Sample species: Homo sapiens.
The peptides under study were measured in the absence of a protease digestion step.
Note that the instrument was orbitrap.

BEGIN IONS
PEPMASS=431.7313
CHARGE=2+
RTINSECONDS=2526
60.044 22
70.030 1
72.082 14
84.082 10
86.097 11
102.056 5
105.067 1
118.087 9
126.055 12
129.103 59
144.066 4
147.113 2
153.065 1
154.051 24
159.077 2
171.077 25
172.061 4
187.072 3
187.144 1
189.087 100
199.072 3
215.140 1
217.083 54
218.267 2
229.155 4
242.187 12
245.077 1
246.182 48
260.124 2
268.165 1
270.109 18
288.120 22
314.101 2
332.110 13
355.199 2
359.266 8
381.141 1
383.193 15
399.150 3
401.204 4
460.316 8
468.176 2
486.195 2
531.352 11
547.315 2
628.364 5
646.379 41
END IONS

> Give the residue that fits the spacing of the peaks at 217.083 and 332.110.
They sit 115.027 apart, and that matches aspartate (D) (residue mass 115.027).

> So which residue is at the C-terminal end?
V = valine.

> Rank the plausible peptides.
SEDATIKV, 0.99

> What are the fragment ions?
{"60.044": "a1", "72.082": "immonium V", "84.082": "immonium K-17", "86.097": "immonium L/I", "102.056": "immonium E", "118.087": "y1", "159.077": "internal DA-28", "187.072": "internal DA", "187.144": "internal TI-28", "189.087": "a2", "199.072": "b2-18", "215.140": "internal TI", "217.083": "b2", "229.155": "y2-17", "242.187": "internal IK", "245.077": "internal ED", "246.182": "y2", "270.109": "internal DAT-18", "288.120": "internal DAT", "314.101": "b3-18", "332.110": "b3", "359.266": "y3", "401.204": "internal DATI", "460.316": "y4", "531.352": "y5", "628.364": "y6-18", "646.379": "y6"}